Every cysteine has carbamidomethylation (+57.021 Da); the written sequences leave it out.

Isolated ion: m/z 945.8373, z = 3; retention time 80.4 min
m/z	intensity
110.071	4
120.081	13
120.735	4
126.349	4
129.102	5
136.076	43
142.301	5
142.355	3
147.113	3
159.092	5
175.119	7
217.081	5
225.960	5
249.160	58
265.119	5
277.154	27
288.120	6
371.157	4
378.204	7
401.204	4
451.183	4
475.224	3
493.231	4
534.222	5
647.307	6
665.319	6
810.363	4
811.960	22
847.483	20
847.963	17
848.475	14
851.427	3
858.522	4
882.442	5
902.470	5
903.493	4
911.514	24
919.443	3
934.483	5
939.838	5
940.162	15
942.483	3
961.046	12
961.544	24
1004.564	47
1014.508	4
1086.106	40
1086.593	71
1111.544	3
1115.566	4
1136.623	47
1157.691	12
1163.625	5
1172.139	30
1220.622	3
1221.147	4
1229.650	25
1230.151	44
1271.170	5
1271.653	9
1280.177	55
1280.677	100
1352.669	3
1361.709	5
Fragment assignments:
* 175.12 = y1 +R
* 858.52 = y8
* 1157.69 = y10 +WL
* 811.96 = y14++
* 847.48 = y15++ +A
* 911.51 = y16++ +Q
* 961.05 = y17++ +V
* 1004.56 = y18++ +S
* 1086.11 = y19++ +Y
* 1136.62 = y20++ +T
* 1172.14 = y21++ +A
* 1229.65 = y22++ +D
* 1280.18 = y23++ +T
* 1361.71 = y24++ +Y
* 277.15 = b2 +LY
* 378.20 = b3 +T
* 493.23 = b4 +D
* 665.32 = b6 +AT
* 1163.63 = y21-NH3++
* 1221.15 = y22-NH3++
* 1271.17 = y23-H2O++
* 1271.65 = y23-NH3++
* 475.22 = b4-H2O
* 647.31 = b6-H2O
* 810.36 = b7-H2O
* 249.16 = a2
* 939.84 = p-H2O+++
* 940.16 = p-NH3+++
* 217.08 = int. TD
* 265.12 = int. YT
* 288.12 = int. TDA
* 451.18 = int. YTDA
* 120.08 = Imm-F
* 136.08 = Imm-Y
* 159.09 = Imm-W
* 961.54 = y17++ isotope
* 1230.15 = y22++ isotope
* 1280.68 = y23++ isotope
Putative IDs:
- LYTDATYSVQAPRPDWLGFLGPVLR 0.99
Mods: none
Precursor mass error: +5.1 ppm
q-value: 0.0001
Residues whose order the peaks leave open: P12-D15, W16-L17, G18-L24

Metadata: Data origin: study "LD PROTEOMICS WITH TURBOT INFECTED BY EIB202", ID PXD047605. The sample material stems from Scophthalmus maximus. Sample conditions: material: liver lipid droplets; time: 48 hours post-injection; treatment: PBS injection (control). Digestion protease: trypsin. Which instrument and fragmentation? Q Exactive HF and HCD.